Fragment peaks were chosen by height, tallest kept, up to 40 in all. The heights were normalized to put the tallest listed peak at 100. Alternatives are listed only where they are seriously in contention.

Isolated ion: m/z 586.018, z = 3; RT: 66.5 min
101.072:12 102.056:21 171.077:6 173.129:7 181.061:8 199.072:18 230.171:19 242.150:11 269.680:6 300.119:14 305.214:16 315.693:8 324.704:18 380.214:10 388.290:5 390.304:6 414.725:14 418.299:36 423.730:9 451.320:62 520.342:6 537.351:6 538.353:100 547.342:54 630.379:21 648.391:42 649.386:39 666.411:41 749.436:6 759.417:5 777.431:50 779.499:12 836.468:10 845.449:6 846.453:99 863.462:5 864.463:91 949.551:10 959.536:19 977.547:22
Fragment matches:
451.32,y(1) +K(+304.21)
538.35,y(2) +S
269.68,y(2)++
666.41,y(3) +Q
779.50,y(4) +L
418.30,b(1) +(+304.21)-L
547.34,b(2) +E
648.39,b(3) +T
777.43,b(4) +E
864.46,b(5) +S
977.55,b(6) +L
520.34,y(2)-H2O
649.39,y(3)-NH3
324.70,y(3)-H2O++
630.38,b(3)-H2O
759.42,b(4)-H2O
846.45,b(5)-H2O
959.54,b(6)-H2O
390.30,a(1)
749.44,a(4)
836.47,a(5)
949.55,a(6)
242.15,int(LQ)
101.07,immonium Q
102.06,immonium E
305.21,whole tag
Putative peptide: (+304.21)-LETESLLQSK(+304.21)
Match probability: 99%
Other candidates: none found
Modified residues: a TMTpro tag on the N-terminus and a TMTpro tag on K10; Calculated monoisotopic mass: 1755.0275 Da; Neutral mass: 1755.032 Da

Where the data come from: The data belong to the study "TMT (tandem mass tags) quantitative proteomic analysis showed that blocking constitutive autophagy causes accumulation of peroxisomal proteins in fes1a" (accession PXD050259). Organism: Arabidopsis thaliana. Sample details: material: seedlings; medium: MS solid medium. Proteins were subjected to digestion with trypsin. Mass spectrometer Q Exactive HF, fragmentation HCD.